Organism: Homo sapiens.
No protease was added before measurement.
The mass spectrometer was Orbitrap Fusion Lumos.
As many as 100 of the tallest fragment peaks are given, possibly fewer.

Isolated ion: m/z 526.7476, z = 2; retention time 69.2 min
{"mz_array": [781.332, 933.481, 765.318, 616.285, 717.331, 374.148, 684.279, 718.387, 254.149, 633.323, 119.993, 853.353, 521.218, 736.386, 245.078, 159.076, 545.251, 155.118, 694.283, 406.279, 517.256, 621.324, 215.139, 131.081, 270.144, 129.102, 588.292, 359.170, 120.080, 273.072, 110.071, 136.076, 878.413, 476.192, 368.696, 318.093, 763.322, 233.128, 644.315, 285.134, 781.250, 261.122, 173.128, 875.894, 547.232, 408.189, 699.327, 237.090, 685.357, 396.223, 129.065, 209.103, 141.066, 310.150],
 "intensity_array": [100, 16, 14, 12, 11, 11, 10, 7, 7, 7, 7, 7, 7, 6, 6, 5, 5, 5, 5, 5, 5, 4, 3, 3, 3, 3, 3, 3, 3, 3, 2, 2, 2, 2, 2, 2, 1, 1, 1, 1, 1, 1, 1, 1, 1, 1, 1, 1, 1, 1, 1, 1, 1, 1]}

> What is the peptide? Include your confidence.
ASIPYFHAM(ox) (99%)

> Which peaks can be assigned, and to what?
110.071: H immonium, 120.080: F immonium, 131.081: a2, 136.076: Y immonium, 141.066: b2-18, 159.076: b2, 209.103: HA internal, 233.128: PY-28 internal, 237.090: y2, 254.149: b3-18, 261.122: PY internal, 285.134: FH internal, 310.150: y3-64, 374.148: y3, 408.189: PYF internal, 521.218: y4, 545.251: PYFH internal, 616.285: PYFHA internal, 684.279: y5, 717.331: y6-64, 781.332: y6

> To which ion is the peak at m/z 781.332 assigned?
The ion at m/z 781.332 is y6, corresponding to the last 6 residues (PYFHAM), charge 1+.